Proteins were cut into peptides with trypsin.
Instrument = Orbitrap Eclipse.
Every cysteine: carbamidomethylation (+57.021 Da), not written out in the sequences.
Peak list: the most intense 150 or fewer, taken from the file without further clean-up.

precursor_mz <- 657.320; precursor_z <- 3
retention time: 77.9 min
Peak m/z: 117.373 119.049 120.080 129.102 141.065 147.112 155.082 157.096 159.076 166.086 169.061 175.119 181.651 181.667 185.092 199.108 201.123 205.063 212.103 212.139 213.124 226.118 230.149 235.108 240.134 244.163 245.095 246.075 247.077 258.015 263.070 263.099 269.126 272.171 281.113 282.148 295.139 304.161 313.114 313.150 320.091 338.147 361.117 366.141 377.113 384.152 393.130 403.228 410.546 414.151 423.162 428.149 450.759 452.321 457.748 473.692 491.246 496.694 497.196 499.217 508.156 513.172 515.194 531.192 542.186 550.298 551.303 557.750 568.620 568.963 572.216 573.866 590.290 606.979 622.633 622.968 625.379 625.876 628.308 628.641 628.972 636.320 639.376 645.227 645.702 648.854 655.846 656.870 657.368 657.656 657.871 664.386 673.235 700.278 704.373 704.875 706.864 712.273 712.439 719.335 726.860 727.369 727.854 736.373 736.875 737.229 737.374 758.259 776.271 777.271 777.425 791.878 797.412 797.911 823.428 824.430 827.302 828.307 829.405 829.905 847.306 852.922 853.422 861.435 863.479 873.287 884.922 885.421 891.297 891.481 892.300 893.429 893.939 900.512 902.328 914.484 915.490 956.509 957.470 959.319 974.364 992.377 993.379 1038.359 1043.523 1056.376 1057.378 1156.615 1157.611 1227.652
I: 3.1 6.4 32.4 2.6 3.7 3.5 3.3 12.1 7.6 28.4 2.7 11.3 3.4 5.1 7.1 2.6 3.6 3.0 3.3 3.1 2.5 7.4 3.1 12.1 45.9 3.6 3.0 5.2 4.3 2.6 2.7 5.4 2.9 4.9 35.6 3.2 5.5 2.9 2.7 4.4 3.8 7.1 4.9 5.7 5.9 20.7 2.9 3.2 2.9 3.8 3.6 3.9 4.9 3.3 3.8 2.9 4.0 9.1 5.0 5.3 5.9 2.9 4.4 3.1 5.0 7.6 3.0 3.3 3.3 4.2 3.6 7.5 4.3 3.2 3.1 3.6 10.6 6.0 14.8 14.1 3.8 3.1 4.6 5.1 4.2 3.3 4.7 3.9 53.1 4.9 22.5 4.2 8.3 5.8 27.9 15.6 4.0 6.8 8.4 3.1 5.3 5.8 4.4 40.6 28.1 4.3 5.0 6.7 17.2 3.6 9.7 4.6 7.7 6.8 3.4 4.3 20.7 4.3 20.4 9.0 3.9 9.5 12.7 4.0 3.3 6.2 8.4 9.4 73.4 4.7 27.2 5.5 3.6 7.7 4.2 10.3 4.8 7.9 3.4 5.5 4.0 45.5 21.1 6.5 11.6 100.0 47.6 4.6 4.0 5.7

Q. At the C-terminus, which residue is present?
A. Arginine, written R.

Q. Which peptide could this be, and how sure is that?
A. SPQGEPM(+15.99)ALEHNIFVER
How sure: 99%

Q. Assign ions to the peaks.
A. 175.119: y1, 304.161: y2, 403.228: y3, 550.298: y4, 777.425: y6, 914.484: y7, 457.748: y7^2, 1043.523: y8, 1156.615: y9, 1227.652: y10, 736.373: y12^2, 829.405: y14^2, 893.429: y15^2, 628.308: y16^3, 185.092: b2, 313.150: b3, 499.217: b5, 704.373: y12-CH4SO^2, 727.369: y12-H2O^2, 727.854: y12-NH3^2, 791.878: y13-H2O^2, 861.435: y15-CH4SO^2, 884.922: y15-NH3^2, 295.139: b3-H2O, 157.096: a2, 120.080: immonium F, 551.303: y4 M+1, 628.641: y16^3 M+1, 628.972: y16^3 M+2, 704.875: y12-CH4SO^2 M+1, 736.875: y12^2 M+1, 737.374: y12^2 M+2, 829.905: y14^2 M+1, 885.421: y15-NH3^2 M+1, 893.939: y15^2 M+1, 915.490: y7 M+1, 1157.611: y9 M+1